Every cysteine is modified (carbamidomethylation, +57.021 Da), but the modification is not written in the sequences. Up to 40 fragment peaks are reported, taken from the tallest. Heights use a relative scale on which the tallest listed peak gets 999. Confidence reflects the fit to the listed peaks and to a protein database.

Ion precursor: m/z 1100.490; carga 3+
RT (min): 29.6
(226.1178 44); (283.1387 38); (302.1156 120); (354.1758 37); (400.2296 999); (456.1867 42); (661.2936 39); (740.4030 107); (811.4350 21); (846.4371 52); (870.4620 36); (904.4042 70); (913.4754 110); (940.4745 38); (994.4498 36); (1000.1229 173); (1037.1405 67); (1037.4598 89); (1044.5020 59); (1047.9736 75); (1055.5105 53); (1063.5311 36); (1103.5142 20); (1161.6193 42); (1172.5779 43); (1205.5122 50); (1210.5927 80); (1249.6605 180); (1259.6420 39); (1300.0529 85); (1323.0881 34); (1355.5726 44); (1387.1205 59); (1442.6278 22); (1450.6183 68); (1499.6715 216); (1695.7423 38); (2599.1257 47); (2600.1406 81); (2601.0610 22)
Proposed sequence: (ac)-MQPGAGAGGGGGHQPAAGGQGGGGGTGDDEAPKDPGAR [90%]
Elemental formula: C131H203N47O52S
Calculated monoisotopic mass: 3298.4406 Da
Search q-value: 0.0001
Stretches of unproven order: M1-Q2, P3-G4, G6-A7, G8-Q14, P15-G22, G24-D28, P32-D34, P35-R38
Labelled peaks: [(226.1178, "int. QP"), (283.1387, "int. QPG"), (302.1156, "b2"), (354.1758, "int. QPGA"), (400.2296, "y4"), (456.1867, "b4"), (740.4030, "y7"), (811.4350, "y8"), (940.4745, "y9"), (1047.9736, "y24 2+"), (1055.5105, "y10"), (1205.5122, "b14"), (1323.0881, "y31 2+"), (1355.5726, "b16-H2O"), (1387.1205, "y33 2+"), (1442.6278, "y15"), (1450.6183, "b34 2+"), (1499.6715, "y16")]

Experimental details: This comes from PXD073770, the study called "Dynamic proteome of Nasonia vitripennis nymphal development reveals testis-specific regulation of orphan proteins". Organism of origin: Nasonia vitripennis. Enzyme: trypsin. Run on Q Exactive HF.